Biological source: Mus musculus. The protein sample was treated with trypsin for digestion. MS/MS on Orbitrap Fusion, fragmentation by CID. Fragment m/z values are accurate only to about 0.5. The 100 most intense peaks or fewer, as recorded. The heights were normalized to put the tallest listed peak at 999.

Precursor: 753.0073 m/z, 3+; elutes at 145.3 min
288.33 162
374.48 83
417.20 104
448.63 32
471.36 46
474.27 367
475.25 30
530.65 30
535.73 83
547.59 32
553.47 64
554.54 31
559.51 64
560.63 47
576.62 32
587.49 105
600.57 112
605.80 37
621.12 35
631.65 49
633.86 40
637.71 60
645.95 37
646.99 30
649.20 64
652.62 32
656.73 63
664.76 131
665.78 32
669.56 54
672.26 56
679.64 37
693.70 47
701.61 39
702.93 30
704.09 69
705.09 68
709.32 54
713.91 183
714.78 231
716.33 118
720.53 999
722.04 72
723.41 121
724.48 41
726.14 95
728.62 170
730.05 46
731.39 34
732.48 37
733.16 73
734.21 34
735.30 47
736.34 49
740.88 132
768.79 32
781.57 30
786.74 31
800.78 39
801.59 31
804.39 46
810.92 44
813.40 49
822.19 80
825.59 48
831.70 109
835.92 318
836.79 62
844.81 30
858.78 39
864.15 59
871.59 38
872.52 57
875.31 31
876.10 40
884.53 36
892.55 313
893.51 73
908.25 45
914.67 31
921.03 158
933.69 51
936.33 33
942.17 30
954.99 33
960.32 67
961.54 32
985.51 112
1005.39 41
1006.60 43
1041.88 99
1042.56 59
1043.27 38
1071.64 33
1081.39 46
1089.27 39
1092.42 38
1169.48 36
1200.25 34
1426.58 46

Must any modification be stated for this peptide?
Yes, it has a TMT 6/10/11-plex tag on the N-terminus and phosphorylation on S7.

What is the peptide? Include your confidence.
[+229.1629]-LSENQAS[+79.9663]EEEDELGELR
How sure: 99%

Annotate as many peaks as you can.
288.33 = y2 | 417.20 = y3 | 474.27 = y4 | 475.25 = y4+i | 535.73 = b8-H3PO4^2 | 559.51 = b3 | 587.49 = y5 | 600.57 = b9-H3PO4^2 | 664.76 = b10-H3PO4^2 | 713.91 = b10^2 | 716.33 = y6 | 720.53 = prec-H3PO4^3 | 728.62 = y12^2 | 831.70 = y7 | 835.92 = b12^2 | 872.52 = b6 | 892.55 = b13^2 | 921.03 = b14^2 | 985.51 = b15^2 | 1041.88 = b16^2 | 1426.58 = b10

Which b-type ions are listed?
b3, b6, b10, b12, b13, b14, b15 and b16.

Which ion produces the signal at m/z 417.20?
The ion at m/z 417.20 is y3, corresponding to the last 3 residues (ELR), charge 1+.

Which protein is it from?
Protein phosphatase 1 regulatory subunit 1B (Ppp1r1b, Q60829), residues 91 to 107.

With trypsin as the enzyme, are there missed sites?
Missed sites: 0.